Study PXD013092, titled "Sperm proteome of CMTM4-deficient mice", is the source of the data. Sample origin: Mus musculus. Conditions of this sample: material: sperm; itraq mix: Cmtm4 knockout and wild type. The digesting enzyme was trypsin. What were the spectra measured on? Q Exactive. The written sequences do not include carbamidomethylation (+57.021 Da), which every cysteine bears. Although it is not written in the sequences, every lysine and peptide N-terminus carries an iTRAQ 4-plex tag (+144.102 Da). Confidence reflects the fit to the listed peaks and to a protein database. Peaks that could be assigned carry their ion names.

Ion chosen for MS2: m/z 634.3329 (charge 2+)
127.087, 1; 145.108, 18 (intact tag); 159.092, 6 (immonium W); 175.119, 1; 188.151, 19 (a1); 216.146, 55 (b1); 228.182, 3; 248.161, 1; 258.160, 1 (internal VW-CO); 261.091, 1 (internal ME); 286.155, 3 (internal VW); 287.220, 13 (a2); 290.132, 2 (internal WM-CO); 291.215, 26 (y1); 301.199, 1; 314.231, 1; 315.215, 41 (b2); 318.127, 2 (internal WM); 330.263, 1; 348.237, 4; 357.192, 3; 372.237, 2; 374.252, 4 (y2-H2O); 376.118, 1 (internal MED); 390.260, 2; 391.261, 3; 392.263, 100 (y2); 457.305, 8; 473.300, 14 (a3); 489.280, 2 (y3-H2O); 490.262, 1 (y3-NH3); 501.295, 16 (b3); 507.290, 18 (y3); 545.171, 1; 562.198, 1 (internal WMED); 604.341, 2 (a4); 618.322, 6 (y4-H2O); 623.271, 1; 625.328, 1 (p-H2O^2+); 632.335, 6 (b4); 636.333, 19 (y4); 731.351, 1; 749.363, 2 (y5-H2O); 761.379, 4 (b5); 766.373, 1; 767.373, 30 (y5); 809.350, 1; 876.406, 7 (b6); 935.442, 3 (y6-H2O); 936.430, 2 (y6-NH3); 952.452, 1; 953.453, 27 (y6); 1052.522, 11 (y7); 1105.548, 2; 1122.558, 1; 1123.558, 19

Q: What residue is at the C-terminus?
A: Lysine, i.e. K.

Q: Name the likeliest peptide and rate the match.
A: AVWMEDTK
ID confidence: confident

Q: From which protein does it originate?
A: Acyl-coenzyme A thioesterase 9, mitochondrial (Acot9, Q9R0X4), residues 285 to 292; number of other genes with the same peptide: 1.

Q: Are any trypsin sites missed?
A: No missed cleavages.

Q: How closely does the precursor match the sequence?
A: Referenced to the computed m/z of 634.3334, the error is -0.7 ppm.